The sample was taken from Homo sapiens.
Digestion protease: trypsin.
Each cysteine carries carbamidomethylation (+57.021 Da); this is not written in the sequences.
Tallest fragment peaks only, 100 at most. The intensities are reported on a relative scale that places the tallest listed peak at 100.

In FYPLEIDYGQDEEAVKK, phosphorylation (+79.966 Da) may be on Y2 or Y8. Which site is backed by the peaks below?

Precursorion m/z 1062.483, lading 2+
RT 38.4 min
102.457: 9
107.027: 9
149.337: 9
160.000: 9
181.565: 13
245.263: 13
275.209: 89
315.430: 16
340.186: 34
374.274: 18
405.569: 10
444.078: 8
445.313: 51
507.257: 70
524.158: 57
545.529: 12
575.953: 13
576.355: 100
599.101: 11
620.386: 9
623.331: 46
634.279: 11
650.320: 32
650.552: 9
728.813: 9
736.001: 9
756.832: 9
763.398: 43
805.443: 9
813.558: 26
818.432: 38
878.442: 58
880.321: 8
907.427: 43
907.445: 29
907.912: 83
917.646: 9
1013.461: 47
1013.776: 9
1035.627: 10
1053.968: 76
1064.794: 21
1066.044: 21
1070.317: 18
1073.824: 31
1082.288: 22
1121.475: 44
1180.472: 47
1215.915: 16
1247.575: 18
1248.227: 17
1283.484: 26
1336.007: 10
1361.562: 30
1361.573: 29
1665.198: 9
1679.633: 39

The site is Y8: FYPLEIDY(ph)GQDEEAVKK. Agreement with b6 at 763.398, b7 at 878.442 and y15^2 at 907.427 is found for Y8 but not for Y2.

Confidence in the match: confident
Identified fragments: 275.209 (y2) | 374.274 (y3) | 445.313 (y4) | 818.432 (y7) | 1361.562 (y11) | 907.427 (y15^2) | 650.320 (b5) | 763.398 (b6) | 878.442 (b7) | 1121.475 (b8) | 1679.633 (b13) | 728.813 (y12-H2O^2) | 1053.968 (precursor-NH3^2) | 340.186 (internal PLE)